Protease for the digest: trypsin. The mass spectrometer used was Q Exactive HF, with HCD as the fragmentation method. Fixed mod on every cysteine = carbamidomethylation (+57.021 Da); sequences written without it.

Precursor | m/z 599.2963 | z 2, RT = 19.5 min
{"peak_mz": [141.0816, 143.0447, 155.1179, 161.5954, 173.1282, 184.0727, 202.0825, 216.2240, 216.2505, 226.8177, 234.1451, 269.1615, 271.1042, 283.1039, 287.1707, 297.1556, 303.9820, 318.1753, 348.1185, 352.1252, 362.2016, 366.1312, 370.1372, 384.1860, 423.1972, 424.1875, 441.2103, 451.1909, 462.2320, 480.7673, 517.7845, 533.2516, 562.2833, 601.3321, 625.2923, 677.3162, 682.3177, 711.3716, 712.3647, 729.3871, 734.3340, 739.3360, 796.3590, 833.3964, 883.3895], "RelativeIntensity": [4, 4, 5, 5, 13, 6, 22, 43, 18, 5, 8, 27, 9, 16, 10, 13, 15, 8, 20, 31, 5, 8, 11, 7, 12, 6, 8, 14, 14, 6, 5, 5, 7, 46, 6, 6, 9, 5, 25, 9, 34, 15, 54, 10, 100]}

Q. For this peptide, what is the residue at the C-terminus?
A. Lysine, symbol K.

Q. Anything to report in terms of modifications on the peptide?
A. Yes, it carries cyclisation to pyroglutamate on the N-terminus.

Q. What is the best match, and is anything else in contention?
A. (pyro)-QGNSVQPAAQSK
Estimated probability: 99%

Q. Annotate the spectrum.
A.
234.1451  y2
283.1039  b3
297.1556  internal QPA
352.1252  b4-H2O
362.2016  y3
370.1372  b4
451.1909  b5-H2O
601.3321  y6
711.3716  y7-H2O
712.3647  y7-NH3
729.3871  y7
Further peaks fit a co-eluting peptide: GGSISGGGYGSGGGK, 2+, precursor 599.28. Ions: b3 202.0825, y4 318.1753, y6 462.2320, y7 625.2923, y8 682.3177, y9 739.3360, y10 796.3590, y11 883.3895